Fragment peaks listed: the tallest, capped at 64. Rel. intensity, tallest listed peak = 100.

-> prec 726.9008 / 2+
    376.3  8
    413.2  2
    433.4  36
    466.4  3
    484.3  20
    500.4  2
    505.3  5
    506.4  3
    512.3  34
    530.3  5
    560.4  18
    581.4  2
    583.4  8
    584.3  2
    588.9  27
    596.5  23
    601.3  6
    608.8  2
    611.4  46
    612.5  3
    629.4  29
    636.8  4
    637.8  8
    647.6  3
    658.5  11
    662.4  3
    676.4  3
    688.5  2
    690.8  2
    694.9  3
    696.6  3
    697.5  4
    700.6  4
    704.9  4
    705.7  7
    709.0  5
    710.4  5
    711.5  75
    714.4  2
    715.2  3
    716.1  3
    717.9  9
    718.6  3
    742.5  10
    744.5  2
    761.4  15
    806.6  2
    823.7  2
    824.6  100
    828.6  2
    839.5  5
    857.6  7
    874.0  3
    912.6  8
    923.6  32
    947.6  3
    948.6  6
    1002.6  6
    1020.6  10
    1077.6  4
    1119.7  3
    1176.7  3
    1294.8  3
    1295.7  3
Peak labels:
| m/z | ion |
|---|---|
| 376.3 | y1 |
| 413.2 | b4-H2O |
| 433.4 | y2 |
| 512.3 | b5-H2O or y7^2 |
| 530.3 | b5 |
| 560.4 | y8^2 |
| 588.9 | y9^2 |
| 596.5 | y3 |
| 611.4 | b6-H2O |
| 612.5 | b6-H2O M+1 |
| 629.4 | b6 |
| 711.5 | y4 |
| 717.9 | prec-H2O^2 |
| 742.5 | b7 |
| 806.6 | y5-H2O |
| 824.6 | y5 |
| 839.5 | b8-H2O |
| 857.6 | b8 |
| 923.6 | y6 |
| 1002.6 | b9-H2O |
| 1020.6 | b9 |
| 1077.6 | b10 |
| 1119.7 | y8 |
| 1176.7 | y9 |
Suggested sequence: EFGPVVIDYGK[TMT6plex] - 99%
Mods: a TMT 6/10/11-plex tag on K11
Elemental formula: C66[13C]4H106N13[15N]O19
Error: +0.5 ppm
Matched intensity: 73%
Cleavages seen: 8 of 10
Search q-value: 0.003
Organism: Homo sapiens
Measured neutral mass: 1451.787 Da
Residues the ladder does not order: E1-F2, P4-V5

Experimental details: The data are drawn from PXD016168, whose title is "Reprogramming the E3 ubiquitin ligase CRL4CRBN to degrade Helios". The biological source of the sample is Homo sapiens. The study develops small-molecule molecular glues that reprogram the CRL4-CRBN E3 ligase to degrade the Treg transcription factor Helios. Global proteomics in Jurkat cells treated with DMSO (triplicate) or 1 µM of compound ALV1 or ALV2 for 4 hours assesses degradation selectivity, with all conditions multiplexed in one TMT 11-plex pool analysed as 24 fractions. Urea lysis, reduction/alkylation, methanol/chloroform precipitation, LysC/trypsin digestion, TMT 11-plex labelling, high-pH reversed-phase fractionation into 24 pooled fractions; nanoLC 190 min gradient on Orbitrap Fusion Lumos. Sample details: run type: fraction series; strain: Jurkat; material: cells; health: T-cell acute lymphoblastic leukemia cell line; time: 4 hours; tmt channels: vehicle (DMSO) x3, ALV1 1 µM, ALV2 1 µM; fraction: 15. The peptides come from proteins digested with trypsin. Mass spectrometer: Orbitrap Fusion Lumos. Fragmentation method: CID. Fragments were measured at unit resolution, so match them within 0.5 m/z.